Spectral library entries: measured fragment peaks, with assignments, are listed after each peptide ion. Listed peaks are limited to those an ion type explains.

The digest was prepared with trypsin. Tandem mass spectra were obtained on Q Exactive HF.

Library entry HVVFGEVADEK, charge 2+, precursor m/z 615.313
120.081		26 F immonium
129.102		86 y1-H2O
130.086		16 y1-NH3
147.113		20 y1
209.140		100 a2
237.135		53 b2
245.077		6 internal DE
258.145		35 y2-H2O
276.155		23 y2
286.139		13 internal GEV
304.165		7 internal VFG
318.193		26 b3-H2O
334.138		11 internal FGE
336.200		8 b3
391.183		11 y3
462.218		20 y4
561.282		9 y5
894.419		11 y8
993.479		9 y9
Estimated confidence: very strong, 99%

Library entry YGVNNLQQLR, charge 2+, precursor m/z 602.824
136.076		100 Y immonium
158.093		7 y1-NH3
175.119		25 y1
193.096		7 a2
221.092		23 b2
416.255		8 y3
544.319		20 y4
657.399		14 y5
771.444		14 y6
868.466		9 y7-NH3
885.484		28 y7
1024.558		9 y9-NH3
Estimated confidence: very strong, 99%

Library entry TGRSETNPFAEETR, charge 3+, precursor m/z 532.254
120.081		51 F immonium
131.082		10 a2
158.092		26 b3(2+)
159.076		14 b2
173.092		15 internal AE-CO
175.119		63 y1
201.087		9 internal AE
212.102		10 internal NP
216.096		11 internal TN
217.083		10 internal SE
259.139		14 y2-NH3
276.166		42 y2
405.209		14 y3
534.250		21 y4
605.288		100 y5
614.287		13 b6-H2O
632.297		14 b6
729.311		14 b7-NH3
746.336		74 b7
752.354		33 y6
849.404		17 y7
Estimated confidence: very strong, 99%

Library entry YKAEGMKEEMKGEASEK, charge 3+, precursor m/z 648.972
129.102		100 y1-H2O
130.086		8 y1-NH3
136.075		21 Y immonium
147.113		9 y1
173.092		5 y3-H2O(2+)
258.108		9 internal AEG
258.144		4 y2-H2O
275.138		3 b5(2+)
276.156		4 y2
292.166		6 b2
363.189		7 y3
434.224		5 y4
620.288		12 y6
633.302		3 y11(2+)
748.387		6 y7
827.374		5 y15(2+)
879.414		4 y8
1008.460		4 y9
1137.497		4 y10
Estimated confidence: very strong, 99%

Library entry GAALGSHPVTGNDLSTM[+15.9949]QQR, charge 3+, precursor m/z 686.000
129.066		60 b2
158.092		19 y1-NH3
175.118		61 y1
200.103		66 b3
282.118		18 internal GSH
286.150		15 y2-NH3
303.180		16 y2
388.146		12 internal TGND
395.205		13 internal LGSH
431.236		21 y3
514.276		22 y4-CH4SO
566.301		18 a7
578.271		24 y4
584.268		23 internal PVTGND
594.300		27 b7
615.322		37 y5-CH4SO
679.317		44 y5
702.356		100 y6-CH4SO
766.350		79 y6
1177.555		31 b13
Estimated confidence: very strong, 99%